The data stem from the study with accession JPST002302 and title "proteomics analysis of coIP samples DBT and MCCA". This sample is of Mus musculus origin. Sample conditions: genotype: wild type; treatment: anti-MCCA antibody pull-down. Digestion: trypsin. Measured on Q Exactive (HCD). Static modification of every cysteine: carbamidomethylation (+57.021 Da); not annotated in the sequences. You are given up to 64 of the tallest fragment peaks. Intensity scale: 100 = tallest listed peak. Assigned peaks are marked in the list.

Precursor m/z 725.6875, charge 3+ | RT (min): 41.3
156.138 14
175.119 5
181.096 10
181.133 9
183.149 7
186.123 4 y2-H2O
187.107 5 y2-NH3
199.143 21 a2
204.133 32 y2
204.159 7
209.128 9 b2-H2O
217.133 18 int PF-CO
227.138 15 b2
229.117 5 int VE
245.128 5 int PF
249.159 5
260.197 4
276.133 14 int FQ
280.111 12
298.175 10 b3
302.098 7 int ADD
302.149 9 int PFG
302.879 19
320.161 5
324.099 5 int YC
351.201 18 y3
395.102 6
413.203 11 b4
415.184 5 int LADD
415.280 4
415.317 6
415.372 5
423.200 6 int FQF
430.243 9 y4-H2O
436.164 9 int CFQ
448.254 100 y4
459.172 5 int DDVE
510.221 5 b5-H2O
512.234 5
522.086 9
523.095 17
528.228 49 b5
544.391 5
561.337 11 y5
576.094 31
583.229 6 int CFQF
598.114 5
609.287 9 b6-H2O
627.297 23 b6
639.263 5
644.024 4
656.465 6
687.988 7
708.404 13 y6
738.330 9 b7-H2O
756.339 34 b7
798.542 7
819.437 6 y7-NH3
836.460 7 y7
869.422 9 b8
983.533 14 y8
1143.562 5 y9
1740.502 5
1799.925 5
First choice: (ac)-ALADDVELYCFQFLPFGK
Match confidence: 0.90
PTMs: acetylation on the N-terminus
Monoisotopic mass: 2174.0394 Da
Error: +0.6 ppm
Species: Mus musculus